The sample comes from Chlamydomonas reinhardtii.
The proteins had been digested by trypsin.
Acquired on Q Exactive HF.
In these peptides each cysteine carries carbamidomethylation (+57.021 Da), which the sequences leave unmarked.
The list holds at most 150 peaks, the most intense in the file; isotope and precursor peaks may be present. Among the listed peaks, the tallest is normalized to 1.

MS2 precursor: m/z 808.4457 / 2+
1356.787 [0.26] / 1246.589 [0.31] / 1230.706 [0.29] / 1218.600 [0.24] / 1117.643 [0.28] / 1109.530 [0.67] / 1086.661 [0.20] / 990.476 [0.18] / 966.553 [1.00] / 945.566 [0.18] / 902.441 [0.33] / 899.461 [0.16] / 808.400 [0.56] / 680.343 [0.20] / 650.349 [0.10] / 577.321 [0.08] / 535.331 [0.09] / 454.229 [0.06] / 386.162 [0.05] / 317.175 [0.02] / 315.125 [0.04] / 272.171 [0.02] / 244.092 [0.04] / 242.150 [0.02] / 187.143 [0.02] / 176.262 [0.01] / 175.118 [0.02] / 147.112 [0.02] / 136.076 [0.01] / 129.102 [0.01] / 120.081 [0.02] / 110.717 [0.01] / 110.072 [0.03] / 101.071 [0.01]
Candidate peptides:
- GGEAALTAVETATLLAK - 0.90
Calculated monoisotopic mass: 1614.8829 Da | Intensity explained: 19% | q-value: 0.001 | Source protein: 6,7-dimethyl-8-ribityllumazine synthase (CHLRE_02g088850v5, A8I8Z1) | Protein positions: 199-215 | Neutral mass: 1614.877 Da | Stretches of unproven order: G1-E3, T7-A8, V9-E10, T11-A16
Matched peaks: y_1 at 147.112, y_9 at 945.566, y_11 at 1117.643, y_12 at 1230.706, b_3 at 244.092, b_4 at 315.125, b_5 at 386.162, b_10 at 899.461, y_1-H2O at 129.102